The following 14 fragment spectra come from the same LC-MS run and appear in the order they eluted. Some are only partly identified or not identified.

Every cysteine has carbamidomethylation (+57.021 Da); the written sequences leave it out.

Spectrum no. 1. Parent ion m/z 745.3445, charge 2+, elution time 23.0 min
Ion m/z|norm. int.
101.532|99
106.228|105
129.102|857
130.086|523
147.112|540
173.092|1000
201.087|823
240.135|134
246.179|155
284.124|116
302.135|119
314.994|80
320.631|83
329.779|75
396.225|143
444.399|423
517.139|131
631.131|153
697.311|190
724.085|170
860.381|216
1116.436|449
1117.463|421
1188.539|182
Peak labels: 147.112 is y1 +K | 246.179 is y2 +V | 697.311 is y6 | 860.381 is y7 +Y | 1188.539 is y10 +AEK | 201.087 is b2 +AE | 302.135 is b3 +T | 1116.436 is b10 | 129.102 is y1-H2O | 130.086 is y1-NH3 | 284.124 is b3-H2O | 173.092 is a2
First choice: AETAEKYGEDQVK plus a sodium ion in place of a proton (+21.982 Da), site not determined [0.90]
Precursor neutral mass: 1488.674 Da

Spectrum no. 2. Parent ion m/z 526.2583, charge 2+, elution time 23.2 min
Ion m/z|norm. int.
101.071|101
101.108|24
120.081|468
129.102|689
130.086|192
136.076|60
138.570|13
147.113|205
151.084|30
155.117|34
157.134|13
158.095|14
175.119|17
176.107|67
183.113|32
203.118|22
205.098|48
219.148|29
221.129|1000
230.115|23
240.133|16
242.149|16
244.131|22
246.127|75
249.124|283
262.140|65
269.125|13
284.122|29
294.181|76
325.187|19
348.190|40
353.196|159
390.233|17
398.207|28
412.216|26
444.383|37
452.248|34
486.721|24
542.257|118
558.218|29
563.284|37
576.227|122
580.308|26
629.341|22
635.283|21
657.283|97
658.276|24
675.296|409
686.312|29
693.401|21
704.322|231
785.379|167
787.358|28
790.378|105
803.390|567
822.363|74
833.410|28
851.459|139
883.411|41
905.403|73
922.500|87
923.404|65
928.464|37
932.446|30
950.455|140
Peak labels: 147.113 is y1 +K | 262.140 is y2 +D | 390.233 is y3 +K | 704.322 is y5 +YE(+21.98) | 803.390 is y6 +V | 950.455 is y7 +F | 249.124 is b2 +TF | 348.190 is b3 +V | 790.378 is b6 +YE(+21.98)K | 905.403 is b7 +D | 129.102 is y1-H2O | 130.086 is y1-NH3 | 244.131 is y2-H2O | 686.312 is y5-H2O | 785.379 is y6-H2O | 932.446 is y7-H2O | 221.129 is a2 | 542.257 is int(VYE(+21.98)K) | 558.218 is int(YE(+21.98)KD) | 101.108 is imm. K | 120.081 is imm. F | 136.076 is imm. Y
First choice: TFVYEKDK + a sodium ion in place of a proton (+21.982 Da) (site open) [0.90]
Precursor neutral mass: 1050.502 Da

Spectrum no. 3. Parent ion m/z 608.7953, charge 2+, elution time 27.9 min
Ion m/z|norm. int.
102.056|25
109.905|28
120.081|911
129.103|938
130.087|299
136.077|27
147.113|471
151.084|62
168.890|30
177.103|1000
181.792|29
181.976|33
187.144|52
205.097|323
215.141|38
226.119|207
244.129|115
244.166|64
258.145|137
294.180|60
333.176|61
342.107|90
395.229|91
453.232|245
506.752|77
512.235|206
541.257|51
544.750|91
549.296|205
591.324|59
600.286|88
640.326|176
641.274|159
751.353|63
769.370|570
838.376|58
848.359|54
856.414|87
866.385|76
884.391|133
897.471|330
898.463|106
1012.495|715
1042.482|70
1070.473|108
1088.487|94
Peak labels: 147.113 is y1 +K | 541.257 is y5 | 640.326 is y6 +V | 769.370 is y7 +E | 897.471 is y8 +K | 1012.495 is y9 +D | 506.752 is y9(2+) | 205.097 is b2 +GF | 1070.473 is b10 | 129.103 is y1-H2O | 130.087 is y1-NH3 | 751.353 is y7-H2O | 177.103 is a2 | 1042.482 is a10 | 600.286 is precursor-NH3(2+) | 244.129 is int(DK) | 258.145 is int(KE) | 102.056 is imm. E | 120.081 is imm. F
First choice: GFDKEVSVGEK, carrying a sodium ion in place of a proton (+21.982 Da) at an undetermined site [0.90]
Precursor neutral mass: 1215.576 Da

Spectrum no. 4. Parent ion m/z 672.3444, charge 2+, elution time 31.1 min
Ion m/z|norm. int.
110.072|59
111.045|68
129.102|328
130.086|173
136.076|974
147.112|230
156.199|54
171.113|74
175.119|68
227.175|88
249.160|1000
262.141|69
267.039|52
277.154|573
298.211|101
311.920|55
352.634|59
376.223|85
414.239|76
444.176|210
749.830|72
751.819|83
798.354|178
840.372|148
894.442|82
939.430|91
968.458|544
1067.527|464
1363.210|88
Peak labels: 147.112 is y1 +K | 798.354 is y7 | 968.458 is y9 +AV | 1067.527 is y10 +V | 277.154 is b2 +YL | 376.223 is b3 +V | 129.102 is y1-H2O | 130.086 is y1-NH3 | 249.160 is a2 | 171.113 is int(VA) | 136.076 is imm. Y
First choice: YLVAVGEKDAEK + a sodium ion in place of a proton (+21.982 Da) (site open) [0.40] / anything else [0.60]
Precursor neutral mass: 1342.674 Da

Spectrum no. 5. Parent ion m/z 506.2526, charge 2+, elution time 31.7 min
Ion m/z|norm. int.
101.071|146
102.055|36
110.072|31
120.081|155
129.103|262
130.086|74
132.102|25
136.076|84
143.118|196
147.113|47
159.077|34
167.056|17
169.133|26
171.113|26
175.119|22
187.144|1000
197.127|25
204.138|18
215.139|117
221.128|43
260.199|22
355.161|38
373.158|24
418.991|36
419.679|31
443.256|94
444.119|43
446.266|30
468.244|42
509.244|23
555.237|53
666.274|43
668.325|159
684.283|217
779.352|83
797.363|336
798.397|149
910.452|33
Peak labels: 132.102 is y1 +I | 468.244 is y4 +KGE(+21.98) | 668.325 is y6 +AE | 797.363 is y7 +E | 910.452 is y8 +L | 215.139 is b2 +TL | 779.352 is y7-H2O | 197.127 is b2-H2O | 187.144 is a2 | 102.055 is imm. E
First choice: TLEAEKGEI and a sodium ion in place of a proton (+21.982 Da), position not fixed by the fragments [0.90]
Precursor neutral mass: 1010.491 Da

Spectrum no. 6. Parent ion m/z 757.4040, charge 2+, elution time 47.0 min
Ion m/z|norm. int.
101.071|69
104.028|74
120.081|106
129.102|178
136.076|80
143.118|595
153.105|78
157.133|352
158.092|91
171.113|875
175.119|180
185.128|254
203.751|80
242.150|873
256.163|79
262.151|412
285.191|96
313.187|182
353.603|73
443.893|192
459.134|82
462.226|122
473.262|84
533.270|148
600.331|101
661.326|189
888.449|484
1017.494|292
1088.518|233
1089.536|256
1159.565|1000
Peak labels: 175.119 is y1 +R | 262.151 is y2 +S | 462.226 is y4 +AE | 533.270 is y5 +A | 661.326 is y6 +Q | 888.449 is y8 +NL | 1017.494 is y9 +E | 1088.518 is y10 +A | 1159.565 is y11 +A | 171.113 is b2 +GI | 242.150 is b3 +A | 158.092 is y1-NH3 | 153.105 is b2-H2O | 143.118 is a2 | 157.133 is int(IA-CO) | 185.128 is int(IA) | 313.187 is int(LQA) | 101.071 is imm. Q
First choice: GIAIAAENLQAAESR [0.99]
Mods: none | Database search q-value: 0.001 | Precursor neutral mass: 1512.793 Da

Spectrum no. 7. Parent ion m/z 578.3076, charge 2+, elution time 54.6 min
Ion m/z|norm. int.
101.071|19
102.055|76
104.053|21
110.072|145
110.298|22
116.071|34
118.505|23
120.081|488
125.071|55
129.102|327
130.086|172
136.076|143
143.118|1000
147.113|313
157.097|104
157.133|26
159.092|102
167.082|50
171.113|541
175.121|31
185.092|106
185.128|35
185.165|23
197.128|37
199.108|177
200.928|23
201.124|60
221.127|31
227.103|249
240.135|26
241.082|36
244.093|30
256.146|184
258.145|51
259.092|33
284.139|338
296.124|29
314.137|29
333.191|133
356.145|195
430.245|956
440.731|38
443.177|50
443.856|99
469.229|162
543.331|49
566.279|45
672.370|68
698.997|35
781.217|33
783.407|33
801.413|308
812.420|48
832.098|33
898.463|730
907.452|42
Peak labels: 147.113 is y1 +K | 333.191 is y2 +W | 430.245 is y3 +P | 543.331 is y4 +L | 672.370 is y5 +Q(+0.98) | 801.413 is y6 +E | 898.463 is y7 +P | 171.113 is b2 +GL | 258.145 is b3 +S | 129.102 is y1-H2O | 130.086 is y1-NH3 | 783.407 is y6-H2O | 440.731 is y7-H2O(2+) | 240.135 is b3-H2O | 143.118 is a2 | 157.097 is int(SP-CO) | 167.082 is int(SP-H2O) | 185.092 is int(SP) | 199.108 is int(PE-CO) | 201.124 is int(LS) | 227.103 is int(PE) | 241.082 is int(EQ(+0.98)-H2O) | 256.146 is int(PW-CO) | 259.092 is int(EQ(+0.98)) | 284.139 is int(PW) | 296.124 is int(SPE-H2O) | 314.137 is int(SPE) | 356.145 is int(PEQ(+0.98)) | 443.177 is int(SPEQ(+0.98)) | 469.229 is int(PEQ(+0.98)L) | 566.279 is int(PEQ(+0.98)LP) | 102.055 is imm. E | 159.092 is imm. W
First choice: GLSPEQ(+0.98)LPWK [0.99]
Mods: deamidation on Q6 | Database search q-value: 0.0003 | Precursor neutral mass: 1154.601 Da

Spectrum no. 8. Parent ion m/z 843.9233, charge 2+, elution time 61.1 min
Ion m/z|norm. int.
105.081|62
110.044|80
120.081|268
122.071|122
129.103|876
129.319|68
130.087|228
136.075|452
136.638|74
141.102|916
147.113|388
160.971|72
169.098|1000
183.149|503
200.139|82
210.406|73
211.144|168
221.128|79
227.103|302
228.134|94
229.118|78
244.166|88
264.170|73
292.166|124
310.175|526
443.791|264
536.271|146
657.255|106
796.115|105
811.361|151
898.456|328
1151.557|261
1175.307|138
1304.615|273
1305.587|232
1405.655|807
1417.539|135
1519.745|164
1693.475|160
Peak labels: 147.113 is y1 +K | 310.175 is y2 +Y | 536.271 is y4 +PE | 1304.615 is y11 | 1405.655 is y12 +T | 169.098 is b2 +AP | 811.361 is b8 | 1151.557 is b11 +LLN | 129.103 is y1-H2O | 130.087 is y1-NH3 | 292.166 is y2-H2O | 264.170 is b3-H2O | 141.102 is a2 | 183.149 is int(PI-CO) | 200.139 is int(LN-CO) | 211.144 is int(PI) | 227.103 is int(PE) | 228.134 is int(LN) | 136.075 is imm. Y
First choice: APITGYADLLNPEYK with a sodium ion in place of a proton (+21.982 Da); the site is not settled [0.90]
Precursor neutral mass: 1685.832 Da

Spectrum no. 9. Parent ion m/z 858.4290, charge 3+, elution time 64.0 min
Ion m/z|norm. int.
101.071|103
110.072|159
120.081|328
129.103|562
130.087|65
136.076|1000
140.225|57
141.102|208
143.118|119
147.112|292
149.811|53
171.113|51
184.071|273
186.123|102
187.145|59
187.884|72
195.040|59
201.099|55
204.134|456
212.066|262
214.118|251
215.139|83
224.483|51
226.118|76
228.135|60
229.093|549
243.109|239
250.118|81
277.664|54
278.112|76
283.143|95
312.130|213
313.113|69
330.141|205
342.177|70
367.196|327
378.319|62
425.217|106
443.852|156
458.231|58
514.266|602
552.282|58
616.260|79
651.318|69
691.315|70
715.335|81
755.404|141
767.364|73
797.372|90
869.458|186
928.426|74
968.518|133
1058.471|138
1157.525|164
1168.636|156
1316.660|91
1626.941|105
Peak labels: 147.112 is y1 +K | 204.134 is y2 +G | 367.196 is y3 +Y | 755.404 is y7 | 869.458 is y8 +N | 968.518 is y9 +V | 1316.660 is y12 +NYA | 229.093 is b2 +NN | 330.141 is b3 +T | 514.266 is b5 +LA | 1058.471 is b10 | 1157.525 is b11 +V | 767.364 is b14(2+) +VNY | 129.103 is y1-H2O | 130.087 is y1-NH3 | 186.123 is y2-H2O | 212.066 is b2-NH3 | 312.130 is b3-H2O | 313.113 is b3-NH3 | 425.217 is b4-H2O | 201.099 is a2 | 143.118 is int(AV-CO) | 171.113 is int(AV) | 187.145 is int(TL-CO) | 214.118 is int(VN) | 215.139 is int(TL) | 243.109 is int(NGA) | 250.118 is int(NY-CO) | 278.112 is int(NY) | 342.177 is int(AVNG) | 120.081 is imm. F | 136.076 is imm. Y
First choice: NNTLADDKDAVVNYAVNGAIFYGK as its M+1 isotope [0.99]
Mods: none | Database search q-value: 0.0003 | Precursor neutral mass: 2572.265 Da (M+1 peak)

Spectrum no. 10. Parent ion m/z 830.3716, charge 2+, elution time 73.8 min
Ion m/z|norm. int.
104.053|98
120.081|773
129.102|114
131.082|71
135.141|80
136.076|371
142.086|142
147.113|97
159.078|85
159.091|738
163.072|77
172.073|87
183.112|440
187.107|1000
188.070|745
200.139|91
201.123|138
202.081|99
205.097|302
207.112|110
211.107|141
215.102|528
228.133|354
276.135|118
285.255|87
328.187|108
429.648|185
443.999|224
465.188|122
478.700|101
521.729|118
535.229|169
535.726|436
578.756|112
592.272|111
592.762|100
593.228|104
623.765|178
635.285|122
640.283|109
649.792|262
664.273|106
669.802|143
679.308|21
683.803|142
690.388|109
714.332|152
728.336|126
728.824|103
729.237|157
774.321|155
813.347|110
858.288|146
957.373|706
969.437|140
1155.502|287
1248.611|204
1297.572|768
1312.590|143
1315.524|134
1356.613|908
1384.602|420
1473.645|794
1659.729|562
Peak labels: 205.097 is y1 +W | 276.135 is y2 +A | 969.437 is y8 | 1155.502 is y10 +GE | 228.133 is b2 +LN | 858.288 is b8 | 957.373 is b9 +V | 1297.572 is b12 +LIN | 1384.602 is b13 +S | 211.107 is b2-NH3 | 200.139 is a2 | 1356.613 is a13 | 1659.729 is precursor | 136.076 is imm. Y | 159.091 is imm. W
First choice: LNGGYGEEVLINSAW with a calcium ion in place of two protons (+37.947 Da); the site is not settled [0.90]
Precursor neutral mass: 1658.729 Da

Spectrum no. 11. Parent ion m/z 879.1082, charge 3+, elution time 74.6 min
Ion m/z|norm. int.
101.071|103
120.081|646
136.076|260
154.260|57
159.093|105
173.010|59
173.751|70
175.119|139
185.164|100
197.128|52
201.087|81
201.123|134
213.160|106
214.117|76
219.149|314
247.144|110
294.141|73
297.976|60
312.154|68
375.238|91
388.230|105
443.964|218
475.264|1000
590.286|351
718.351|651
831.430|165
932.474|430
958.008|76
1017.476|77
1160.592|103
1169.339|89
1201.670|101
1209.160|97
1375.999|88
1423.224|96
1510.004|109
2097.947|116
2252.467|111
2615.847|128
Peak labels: 175.119 is y1 +R | 388.230 is y4 +GGV | 475.264 is y5 +S | 590.286 is y6 +N(+0.98) | 718.351 is y7 +Q | 831.430 is y8 +I | 932.474 is y9 +T | 1160.592 is y11 +DL | 247.144 is b2 +FV | 1017.476 is b9-NH3 | 219.149 is a2 | 201.087 is int(AE) | 214.117 is int(NV) | 101.071 is imm. Q | 120.081 is imm. F
First choice: FVAETMLNQLDNVDLTIQN(+0.98)SGGVR [0.90]
Mods: deamidation on N19 | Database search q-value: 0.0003 | Precursor neutral mass: 2634.303 Da

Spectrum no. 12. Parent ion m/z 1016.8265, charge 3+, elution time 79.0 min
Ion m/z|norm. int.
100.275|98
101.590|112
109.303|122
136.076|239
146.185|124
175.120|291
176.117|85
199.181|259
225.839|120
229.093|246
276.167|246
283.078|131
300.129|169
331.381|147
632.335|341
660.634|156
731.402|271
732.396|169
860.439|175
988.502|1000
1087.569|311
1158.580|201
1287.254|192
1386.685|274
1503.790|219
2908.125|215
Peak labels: 175.120 is y1 +R | 276.167 is y2 +T | 632.335 is y5 +NEI | 731.402 is y6 +V | 860.439 is y7 +E | 988.502 is y8 +Q | 1087.569 is y9 +V | 1386.685 is y12 +NNA | 199.181 is a2 | 229.093 is int(NN) | 300.129 is int(NNA)
First choice: IITDSMN(+0.98)EMASGAVQINNAVQEVNEITR [0.65] / IITDSMNEMASGAVQ(+0.98)INNAVQEVNEITR [0.15] / anything else [0.20]
Precursor neutral mass: 3047.458 Da

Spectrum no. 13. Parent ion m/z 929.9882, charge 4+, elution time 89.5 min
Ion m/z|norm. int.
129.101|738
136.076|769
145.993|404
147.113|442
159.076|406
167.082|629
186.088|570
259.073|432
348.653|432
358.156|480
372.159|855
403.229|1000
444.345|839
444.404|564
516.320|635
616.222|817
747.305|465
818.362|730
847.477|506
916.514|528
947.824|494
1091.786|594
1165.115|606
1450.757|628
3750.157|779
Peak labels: 147.113 is y1 +K | 403.229 is y4 +GQA | 516.320 is y5 +L | 847.477 is y8 +ISM | 818.362 is b7 | 129.101 is y1-H2O | 259.073 is b2-H2O | 372.159 is b3-H2O | 616.222 is b5-H2O
First choice: EM(+15.99)LEDIAILTGGQVVAEELGIKLENADISMLGQAK as its M+2 isotope [0.55] / anything else [0.45]
Precursor neutral mass: 3715.924 Da (M+2 peak)

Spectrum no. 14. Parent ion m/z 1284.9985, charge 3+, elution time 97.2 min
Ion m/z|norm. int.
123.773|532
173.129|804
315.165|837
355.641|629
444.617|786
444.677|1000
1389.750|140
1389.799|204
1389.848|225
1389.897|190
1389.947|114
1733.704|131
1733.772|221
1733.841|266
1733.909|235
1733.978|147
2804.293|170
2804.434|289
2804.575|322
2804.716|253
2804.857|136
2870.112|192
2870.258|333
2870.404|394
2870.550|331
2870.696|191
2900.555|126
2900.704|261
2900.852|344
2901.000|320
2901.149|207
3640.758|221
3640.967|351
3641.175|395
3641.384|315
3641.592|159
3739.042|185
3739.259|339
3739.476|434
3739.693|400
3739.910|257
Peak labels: 1733.909 is y30(2+) | 315.165 is b3 +SIN | 173.129 is a2
First choice: SINAEFTTLINDYNQLGAAKPKPFDEKKVETIEK as its M+1 isotope [0.20] / SINAEFTTLIN(+0.98)DYNQLGAAKPKPFDEKKVETIEK [0.10] / SINAEFTTLINDYN(+0.98)QLGAAKPKPFDEKKVETIEK [0.10] / anything else [0.60]
A deamidated peptide is hard to tell from a heavier isotope of the unmodified one.
Precursor neutral mass: 3851.974 Da (M+1 peak)

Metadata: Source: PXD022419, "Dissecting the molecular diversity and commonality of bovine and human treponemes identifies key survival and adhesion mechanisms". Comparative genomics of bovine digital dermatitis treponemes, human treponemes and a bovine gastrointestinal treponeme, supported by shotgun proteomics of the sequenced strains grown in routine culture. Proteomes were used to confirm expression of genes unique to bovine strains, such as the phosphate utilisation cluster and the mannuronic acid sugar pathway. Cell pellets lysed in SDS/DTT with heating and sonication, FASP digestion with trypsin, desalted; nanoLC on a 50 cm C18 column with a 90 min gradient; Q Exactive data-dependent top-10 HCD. Digest: trypsin. Data acquired on Q Exactive.